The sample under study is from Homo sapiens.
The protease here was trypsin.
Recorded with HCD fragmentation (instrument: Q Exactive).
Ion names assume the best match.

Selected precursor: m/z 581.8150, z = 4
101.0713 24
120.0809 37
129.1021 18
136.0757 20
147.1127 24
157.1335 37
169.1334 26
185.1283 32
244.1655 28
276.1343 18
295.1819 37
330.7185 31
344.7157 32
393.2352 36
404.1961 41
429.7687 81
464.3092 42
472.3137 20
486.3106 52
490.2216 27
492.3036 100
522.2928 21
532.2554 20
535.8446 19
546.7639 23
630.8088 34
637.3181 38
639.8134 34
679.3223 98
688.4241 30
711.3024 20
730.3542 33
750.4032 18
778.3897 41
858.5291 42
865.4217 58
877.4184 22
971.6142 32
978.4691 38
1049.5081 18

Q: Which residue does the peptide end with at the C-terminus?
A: K, lysine.

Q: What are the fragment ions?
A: 147.1127 y(1), 244.1655 y(2), 404.1961 y(3), 532.2554 y(4), 679.3223 y(5), 778.3897 y(6), 865.4217 y(7), 393.2352 b(3), 492.3036 b(4), 295.1819 b(5)++, 688.4241 b(6), 344.7157 b(6)++, 858.5291 b(8), 429.7687 b(8)++, 971.6142 b(9), 486.3106 b(9)++, 535.8446 b(10)++, 129.1021 y(1)-H2O, 120.0809 b(2)-NH3++, 464.3092 a(4), 276.1343 internal-FQ, 101.0713 imm(Q)

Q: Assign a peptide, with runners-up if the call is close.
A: RVHVPVLGLVQNM[Oxidation]SVFQC[Carbamidomethyl]PK
P(correct): 0.99
Other candidates: -

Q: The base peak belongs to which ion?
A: m/z 492.3036 is identified as b(4), representing the first 4 residues (RVHV), charge 1+.

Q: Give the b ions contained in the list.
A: b3, b4, b5, b6, b8, b9 and b10.

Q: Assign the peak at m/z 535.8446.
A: Ion b(10)++ is the peak at m/z 535.8446: the first 10 residues (RVHVPVLGLV), charge 2+.

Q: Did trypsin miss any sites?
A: Missed cleavage count: 1; located after R1.